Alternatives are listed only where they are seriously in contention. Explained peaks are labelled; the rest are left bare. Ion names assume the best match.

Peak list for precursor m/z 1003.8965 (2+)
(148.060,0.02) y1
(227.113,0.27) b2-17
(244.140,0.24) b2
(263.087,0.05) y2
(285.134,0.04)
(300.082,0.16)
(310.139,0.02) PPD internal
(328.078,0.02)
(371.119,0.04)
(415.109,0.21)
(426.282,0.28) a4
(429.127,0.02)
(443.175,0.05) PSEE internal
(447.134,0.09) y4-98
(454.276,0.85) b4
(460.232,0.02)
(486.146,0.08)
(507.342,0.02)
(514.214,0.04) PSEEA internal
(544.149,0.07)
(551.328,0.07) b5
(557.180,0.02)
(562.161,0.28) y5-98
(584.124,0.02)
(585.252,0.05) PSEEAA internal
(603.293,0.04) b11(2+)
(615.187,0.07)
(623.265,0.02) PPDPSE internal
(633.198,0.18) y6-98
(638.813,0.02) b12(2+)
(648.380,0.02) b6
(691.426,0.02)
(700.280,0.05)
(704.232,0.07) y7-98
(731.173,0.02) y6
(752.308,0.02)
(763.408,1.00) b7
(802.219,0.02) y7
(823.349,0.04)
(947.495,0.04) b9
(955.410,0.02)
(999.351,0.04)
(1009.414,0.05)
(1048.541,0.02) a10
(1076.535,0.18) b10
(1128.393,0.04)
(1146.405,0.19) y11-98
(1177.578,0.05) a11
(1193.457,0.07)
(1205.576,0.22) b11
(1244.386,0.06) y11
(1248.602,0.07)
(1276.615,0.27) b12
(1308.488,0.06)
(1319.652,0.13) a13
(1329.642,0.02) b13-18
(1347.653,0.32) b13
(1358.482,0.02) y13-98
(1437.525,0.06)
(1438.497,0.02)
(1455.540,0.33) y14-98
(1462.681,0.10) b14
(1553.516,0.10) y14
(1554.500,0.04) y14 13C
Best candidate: SRPLPPDPSEEAADS[Phospho]DDE (confidence 0.99)
Mods: phosphorylation on S15 | Precursor error: -0.3 ppm | Explained intensity: 81% | Backbone bonds with an ion: 13 of 17 | Source protein: PCNA-associated factor (pclaf, Q6AZL2) | Residues: 108-125 | Organism: Xenopus tropicalis | Observed mass: 2005.778 Da | Stretches of unproven order: S1-R2, P3-L4, P8-S9, S15-D16

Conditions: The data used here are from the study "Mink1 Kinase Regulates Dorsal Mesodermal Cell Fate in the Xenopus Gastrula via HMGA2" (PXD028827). Sample from Xenopus tropicalis. Sample conditions: material: whole embryo lysate, soluble fraction; genotype: wild type; treatment: uninjected control; time: stage 11.5. Instrument for these spectra: LTQ Orbitrap Elite.